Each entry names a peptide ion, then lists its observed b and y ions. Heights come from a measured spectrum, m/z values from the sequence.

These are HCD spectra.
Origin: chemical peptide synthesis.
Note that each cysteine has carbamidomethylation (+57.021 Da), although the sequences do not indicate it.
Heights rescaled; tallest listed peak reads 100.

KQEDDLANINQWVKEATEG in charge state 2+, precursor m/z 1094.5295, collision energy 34
"205.082","3" <y2>; "257.161","23" <b2>
"306.130","9" <y3>; "377.167","4" <y4>
"386.203","19" <b3>; "501.230","29" <b4>
"506.209","4" <y5>; "514.256","6" <b9^2>
"571.278","7" <b10^2>; "616.257","36" <b5>
"634.304","100" <y6>; "635.307","37" <b11^2>
"728.347","10" <b12^2>; "729.341","25" <b6>
"733.373","26" <y7>; "800.378","32" <b7>
"844.418","4" <y15^2>; "906.450","10" <b15^2>
"914.421","30" <b8>; "919.452","13" <y8>
"941.968","6" <b16^2>; "992.492","5" <b17^2>
"1027.505","30" <b9>; "1030.482","6" <y18^2>
"1047.510","4" <y9>; "1057.013","2" <b18^2>
"1141.548","14" <b10>; "1161.553","7" <y10>
"1269.607","16" <b11>; "1274.638","3" <y11>
"1388.680","3" <y12>; "1455.686","3" <b12>

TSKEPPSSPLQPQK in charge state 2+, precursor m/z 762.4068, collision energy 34
"147.113","7" <y1>; "189.087","5" <b2>
"275.171","5" <y2>; "317.182","16" <b3>
"372.224","61" <y3>; "446.225","64" <b4>
"491.272","9" <y9^2>; "500.283","4" <y4>
"539.798","36" <y10^2>; "543.277","4" <b5>
"668.367","2" <y12^2>; "689.354","5" <b13^2>
"710.420","25" <y6>; "797.452","6" <y7>
"814.394","4" <b8>; "884.484","8" <y8>
"981.536","23" <y9>; "1024.531","1" <b10>
"1078.589","100" <y10>; "1152.589","4" <b11>
"1207.632","5" <y11>

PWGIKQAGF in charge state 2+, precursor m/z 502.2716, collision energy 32
"166.086","46" <y1>; "223.108","27" <y2>
"284.139","63" <b2>; "294.145","6" <y3>
"341.161","28" <b3>; "355.703","4" <b6^2>
"391.221","9" <b7^2>; "419.732","6" <b8^2>
"422.203","16" <y4>; "453.745","3" <y8^2>
"454.245","16" <b4>; "550.298","45" <y5>
"582.340","7" <b5>; "663.382","9" <y6>
"710.398","8" <b6>; "720.404","100" <y7>
"781.436","8" <b7>; "838.457","8" <b8>
"906.483","72" <y8>

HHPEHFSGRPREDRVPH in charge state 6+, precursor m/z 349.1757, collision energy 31
"138.066","34" <b2^2>; "156.077","100" <y1>
"251.114","3" <b4^2>; "253.130","20" <y2>
"254.653","7" <y4^2>; "275.125","71" <b2>
"312.167","11" <y5^2>; "319.643","3" <b5^2>
"352.198","2" <y3>; "406.887","4" <y10^3>
"435.897","16" <y11^3>; "484.920","41" <y12^3>
"501.220","7" <b4>; "503.265","10" <y8^2>
"508.299","4" <y4>; "530.606","9" <y13^3>
"573.620","5" <y14^3>; "623.326","4" <y5>
"653.342","3" <y11^2>

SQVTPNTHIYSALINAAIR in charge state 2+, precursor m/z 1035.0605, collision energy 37
"175.119","22" <y1>; "216.098","98" <b2>
"288.203","4" <y2>; "315.166","26" <b3>
"359.240","3" <y3>; "416.214","10" <b4>
"430.277","8" <y4>; "544.320","14" <y5>
"657.404","11" <y6>; "671.385","6" <y12^2>
"770.488","10" <y7>; "827.457","12" <y15^2>
"841.525","16" <y8>; "865.416","5" <b8>
"877.981","5" <y16^2>; "928.557","39" <y9>
"978.500","3" <b9>; "1091.621","100" <y10>
"1204.705","46" <y11>; "1341.764","23" <y12>
"1442.811","13" <y13>; "1556.854","7" <y14>
"1653.907","31" <y15>; "1754.955","5" <y16>